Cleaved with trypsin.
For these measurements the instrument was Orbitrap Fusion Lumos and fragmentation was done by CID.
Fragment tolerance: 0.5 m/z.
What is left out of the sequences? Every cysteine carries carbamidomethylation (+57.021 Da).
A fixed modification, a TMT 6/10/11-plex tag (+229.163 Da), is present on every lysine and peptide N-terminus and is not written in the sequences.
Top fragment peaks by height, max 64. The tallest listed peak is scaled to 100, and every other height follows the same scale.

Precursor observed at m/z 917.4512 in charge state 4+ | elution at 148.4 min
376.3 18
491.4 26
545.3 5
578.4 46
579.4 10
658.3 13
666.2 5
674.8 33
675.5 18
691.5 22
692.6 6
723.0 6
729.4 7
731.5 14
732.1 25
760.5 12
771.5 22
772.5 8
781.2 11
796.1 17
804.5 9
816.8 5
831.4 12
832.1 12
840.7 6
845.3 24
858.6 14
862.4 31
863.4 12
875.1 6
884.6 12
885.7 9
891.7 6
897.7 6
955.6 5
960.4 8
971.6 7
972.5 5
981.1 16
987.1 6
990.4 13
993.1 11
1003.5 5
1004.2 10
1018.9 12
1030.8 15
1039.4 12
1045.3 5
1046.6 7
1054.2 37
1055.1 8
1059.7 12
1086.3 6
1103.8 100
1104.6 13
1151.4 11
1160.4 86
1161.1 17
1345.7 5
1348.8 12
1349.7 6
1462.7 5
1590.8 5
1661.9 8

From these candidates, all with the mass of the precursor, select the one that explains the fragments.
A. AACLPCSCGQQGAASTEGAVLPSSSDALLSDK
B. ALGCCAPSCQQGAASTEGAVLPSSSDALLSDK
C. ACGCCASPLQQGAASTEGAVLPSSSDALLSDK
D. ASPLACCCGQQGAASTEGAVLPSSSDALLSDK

B
The matched b and y ions number 19 for A, 21 for B, 19 for C and 19 for D.

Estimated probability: 99%
Assigned peaks: 376.3 y1+ +K; 491.4 y2+ +D; 578.4 y3+ +S; 691.5 y4+ +L; 804.5 y5+ +L; 1348.8 y11+; 674.8 y11++; 731.5 y12++ +L; 781.2 y13++ +V; 845.3 y15++ +GA; 960.4 y17++ +TE; 1003.5 y18++ +S; 1039.4 y19++ +A; 862.4 b6+; 1046.6 b8+ +PS; 1462.7 b11+ +CQQ; 760.5 b12++ +G; 1590.8 b13+ +A; 796.1 b13++; 1661.9 b14+ +A; 831.4 b14++; 1018.9 b18++; 1054.2 b19++ +A; 1103.8 b20++ +V; 1160.4 b21++ +L; 858.6 y6-NH3+; 1345.7 y25-H2O++; 981.1 b17-H2O++; 579.4 y3+ isotope; 692.6 y4+ isotope; 863.4 b6+ isotope; 1349.7 y11+ isotope